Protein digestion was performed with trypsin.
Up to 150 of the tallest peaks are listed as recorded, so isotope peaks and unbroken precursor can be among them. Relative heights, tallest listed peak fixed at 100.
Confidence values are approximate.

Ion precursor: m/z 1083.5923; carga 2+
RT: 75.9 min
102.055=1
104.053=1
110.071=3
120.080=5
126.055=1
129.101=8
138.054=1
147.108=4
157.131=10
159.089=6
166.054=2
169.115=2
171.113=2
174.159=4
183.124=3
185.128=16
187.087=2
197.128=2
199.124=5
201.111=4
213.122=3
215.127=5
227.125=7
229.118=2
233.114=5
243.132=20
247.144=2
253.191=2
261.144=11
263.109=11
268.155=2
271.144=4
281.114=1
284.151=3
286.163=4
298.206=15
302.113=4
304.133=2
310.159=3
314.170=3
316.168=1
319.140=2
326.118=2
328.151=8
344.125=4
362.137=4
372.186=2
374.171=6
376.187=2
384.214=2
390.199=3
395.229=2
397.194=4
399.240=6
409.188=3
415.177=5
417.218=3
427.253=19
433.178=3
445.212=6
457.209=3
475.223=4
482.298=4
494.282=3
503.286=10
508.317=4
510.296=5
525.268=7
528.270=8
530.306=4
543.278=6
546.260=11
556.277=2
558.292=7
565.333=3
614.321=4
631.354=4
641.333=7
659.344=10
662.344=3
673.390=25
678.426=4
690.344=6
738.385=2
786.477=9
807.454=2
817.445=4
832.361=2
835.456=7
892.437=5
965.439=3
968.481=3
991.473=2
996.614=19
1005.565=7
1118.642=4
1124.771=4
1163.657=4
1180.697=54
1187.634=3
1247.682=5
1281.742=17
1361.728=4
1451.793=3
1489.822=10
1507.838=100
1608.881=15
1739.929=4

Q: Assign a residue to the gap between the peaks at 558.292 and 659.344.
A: For a gap of 101.052, the match is threonine (T), with residue mass 101.048.

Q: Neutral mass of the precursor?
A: The neutral mass is 2165.170 Da, from (m/z − 1.00728) × 2.

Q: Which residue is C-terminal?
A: Residue: lysine (K).

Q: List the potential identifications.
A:
1) AILEMTPETPSPLIGILENK - very strong

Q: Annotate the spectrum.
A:
390.199 → y(3)
503.286 → y(4)
673.390 → y(6)
786.477 → y(7)
996.614 → y(9)
1180.697 → y(11)
1281.742 → y(12)
1507.838 → y(14)
1608.881 → y(15)
1739.929 → y(16)
185.128 → b(2)
427.253 → b(4)
558.292 → b(5)
659.344 → b(6)
129.101 → y(1)-H2O
372.186 → y(3)-H2O
1163.657 → y(11)-NH3
1489.822 → y(14)-H2O
641.333 → b(6)-H2O
738.385 → b(7)-H2O
968.481 → b(9)-H2O
157.131 → a(2)
171.113 → int IG
328.151 → int TPE
344.125 → int EMT-H2O
362.137 → int EMT
395.229 → int PSPL
475.223 → int LEMT
508.317 → int PSPLI
565.333 → int PSPLIG
102.055 → immonium E
104.053 → immonium M

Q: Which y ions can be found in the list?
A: y3, y4, y6, y7, y9, y11, y12, y14, y15 and y16.